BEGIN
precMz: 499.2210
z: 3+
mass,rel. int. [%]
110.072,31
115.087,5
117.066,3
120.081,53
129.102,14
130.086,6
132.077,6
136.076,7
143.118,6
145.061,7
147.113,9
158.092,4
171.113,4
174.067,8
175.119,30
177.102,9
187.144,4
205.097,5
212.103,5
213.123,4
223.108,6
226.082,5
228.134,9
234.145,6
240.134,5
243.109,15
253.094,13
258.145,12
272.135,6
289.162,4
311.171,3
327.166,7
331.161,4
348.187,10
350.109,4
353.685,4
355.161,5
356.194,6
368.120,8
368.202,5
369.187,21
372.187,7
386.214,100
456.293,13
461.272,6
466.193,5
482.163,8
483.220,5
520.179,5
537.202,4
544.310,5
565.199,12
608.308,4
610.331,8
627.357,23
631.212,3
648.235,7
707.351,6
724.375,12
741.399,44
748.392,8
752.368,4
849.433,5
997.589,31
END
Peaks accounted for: 110.072 H immonium, 120.081 F immonium, 129.102 y1-H2O, 130.086 y1-NH3, 147.113 y1, 234.145 y2, 253.094 b2, 331.161 y3-NH3, 348.187 y3, 350.109 b3-H2O, 368.120 b3, 369.187 y6-H2O 2+, 461.272 y4, 482.163 b4, 544.310 y5-CH4SO, 565.199 b5-H2O, 608.308 y5
Interpretation: HDDNTTGFM[+15.9949]INSK
Estimated probability: 0.99
Mods: oxidation on M9
Calculated mass: 1494.6409 Da
Precursor error: +0.2 ppm
Share of listed intensity explained: 30%
Cleavages seen: 8 of 12
Order not shown by the fragments: H1-D2, T5-F8

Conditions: Organisms in this study: Spodoptera frugiperda and Trichoplusia ni. Sample details: strain: Sf21; material: cells; extract: tryptic peptides, high pH reversed-phase prefractionated; method: MaxQuant Andromeda peak list, HCD FTMS. Proteins were subjected to digestion with trypsin. Fragments with a clear isotope pattern were recalculated as singly charged ions.